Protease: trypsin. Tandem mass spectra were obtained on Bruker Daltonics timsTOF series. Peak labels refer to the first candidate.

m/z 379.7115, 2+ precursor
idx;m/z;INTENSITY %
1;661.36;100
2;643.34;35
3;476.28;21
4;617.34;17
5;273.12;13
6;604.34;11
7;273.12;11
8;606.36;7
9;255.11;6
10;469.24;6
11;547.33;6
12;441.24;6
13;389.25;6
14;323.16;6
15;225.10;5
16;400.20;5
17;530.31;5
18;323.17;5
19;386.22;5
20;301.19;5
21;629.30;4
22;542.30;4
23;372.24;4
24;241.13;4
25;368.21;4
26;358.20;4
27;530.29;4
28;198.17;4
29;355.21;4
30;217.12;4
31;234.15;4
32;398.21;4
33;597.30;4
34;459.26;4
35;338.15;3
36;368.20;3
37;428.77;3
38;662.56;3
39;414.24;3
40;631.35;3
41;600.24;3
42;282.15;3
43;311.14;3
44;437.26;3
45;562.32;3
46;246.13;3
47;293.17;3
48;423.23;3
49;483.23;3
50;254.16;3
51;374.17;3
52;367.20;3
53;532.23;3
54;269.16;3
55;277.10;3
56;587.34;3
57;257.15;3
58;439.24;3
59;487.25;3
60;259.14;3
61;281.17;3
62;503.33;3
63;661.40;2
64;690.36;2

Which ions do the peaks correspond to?
y3 +LTR 389.25 | y4 +S 476.28 | y6 +GA 604.34 | y7 +G 661.36 | y2-NH3 259.14 | y4-NH3 459.26 | y5-NH3 530.29 | y7-H2O 643.34 | internal-GGAS 273.12

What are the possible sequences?
PGGASLTR (0.99)

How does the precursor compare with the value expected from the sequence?
The calculated value is m/z 379.7114, and the resulting error is +0.3 ppm.

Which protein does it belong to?
Aspartate--tRNA ligase (aspS, Q8XCI7, Escherichia coli), residues 324 to 331.